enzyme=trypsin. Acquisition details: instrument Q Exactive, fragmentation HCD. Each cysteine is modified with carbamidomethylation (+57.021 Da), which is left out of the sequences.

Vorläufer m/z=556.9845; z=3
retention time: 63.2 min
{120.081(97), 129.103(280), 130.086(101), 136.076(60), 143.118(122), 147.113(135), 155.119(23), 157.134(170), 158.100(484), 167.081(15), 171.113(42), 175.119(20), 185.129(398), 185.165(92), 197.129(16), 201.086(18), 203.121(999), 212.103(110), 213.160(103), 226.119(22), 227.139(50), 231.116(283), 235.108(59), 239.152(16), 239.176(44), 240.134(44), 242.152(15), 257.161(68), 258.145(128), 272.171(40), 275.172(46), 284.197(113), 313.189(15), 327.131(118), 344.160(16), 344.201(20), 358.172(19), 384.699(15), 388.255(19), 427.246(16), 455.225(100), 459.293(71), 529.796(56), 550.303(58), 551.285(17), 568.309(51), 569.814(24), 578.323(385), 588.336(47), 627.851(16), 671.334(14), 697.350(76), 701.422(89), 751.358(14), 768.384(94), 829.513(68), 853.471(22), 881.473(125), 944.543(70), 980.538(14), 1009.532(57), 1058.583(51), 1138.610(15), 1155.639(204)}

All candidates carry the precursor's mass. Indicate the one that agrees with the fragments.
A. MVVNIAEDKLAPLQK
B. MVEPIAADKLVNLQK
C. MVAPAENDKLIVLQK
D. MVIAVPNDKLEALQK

D fits best.

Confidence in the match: confident, 99%
Assigned peaks: 129.103 is y1-H2O; 130.086 is y1-NH3; 143.118 is int. AV-CO; 147.113 is y1; 157.134 is int. IA-CO; 171.113 is int. AV; 185.129 is int. IA; 185.165 is int. VI-CO; 197.129 is int. VP; 201.086 is int. EA; 203.121 is a2; 212.103 is int. PN; 213.160 is int. VI; 231.116 is b2; 242.152 is int. LQ; 257.161 is y2-H2O; 258.145 is y2-NH3; 275.172 is y2; 284.197 is int. VIA; 313.189 is int. ALQ; 327.131 is int. PND; 344.201 is b3; 358.172 is int. NDK; 388.255 is y3; 455.225 is int. PNDK; 459.293 is y4; 529.796 is y9^2+; 568.309 is int. PNDKL; 569.814 is y10-NH3^2+; 578.323 is y10^2+; 588.336 is y5; 627.851 is y11^2+; 697.350 is int. PNDKLE; 701.422 is y6; 829.513 is y7; 944.543 is y8; 1058.583 is y9; 1138.610 is y10-NH3; 1155.639 is y10